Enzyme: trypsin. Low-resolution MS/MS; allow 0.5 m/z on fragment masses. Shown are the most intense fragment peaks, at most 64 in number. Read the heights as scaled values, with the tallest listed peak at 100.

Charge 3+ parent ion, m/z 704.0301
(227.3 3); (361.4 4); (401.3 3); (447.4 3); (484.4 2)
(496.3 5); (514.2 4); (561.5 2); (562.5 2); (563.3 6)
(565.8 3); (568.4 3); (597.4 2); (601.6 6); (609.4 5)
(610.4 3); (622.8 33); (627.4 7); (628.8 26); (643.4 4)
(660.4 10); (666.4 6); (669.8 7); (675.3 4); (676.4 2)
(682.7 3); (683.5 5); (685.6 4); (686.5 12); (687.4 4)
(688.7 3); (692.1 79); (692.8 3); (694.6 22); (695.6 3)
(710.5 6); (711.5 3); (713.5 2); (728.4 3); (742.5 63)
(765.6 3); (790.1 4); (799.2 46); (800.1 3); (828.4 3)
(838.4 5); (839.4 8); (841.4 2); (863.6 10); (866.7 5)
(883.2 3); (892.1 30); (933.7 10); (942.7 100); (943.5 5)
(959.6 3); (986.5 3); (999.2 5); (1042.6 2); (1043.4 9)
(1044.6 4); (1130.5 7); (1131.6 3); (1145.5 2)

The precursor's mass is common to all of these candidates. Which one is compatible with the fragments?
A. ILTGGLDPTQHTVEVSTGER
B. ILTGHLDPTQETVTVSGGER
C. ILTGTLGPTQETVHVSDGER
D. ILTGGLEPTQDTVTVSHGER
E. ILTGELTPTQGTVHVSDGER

The answer is E.

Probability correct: 99%
Ions assigned:
942.7,y18^2+
692.1,y13^2+
742.5,y14^2+
799.2,y15^2+ or y7
622.8,y18-18^3+
892.1,y17^2+
628.8,y18^3+
660.4,y19-18^3+
933.7,y18-18^2+
863.6,y16^2+
627.4,b6
563.3,y5
496.3,b5-18
999.2,y19^2+
609.4,b6-18
643.4,y12^2+
514.2,b5
728.4,b7
227.3,b2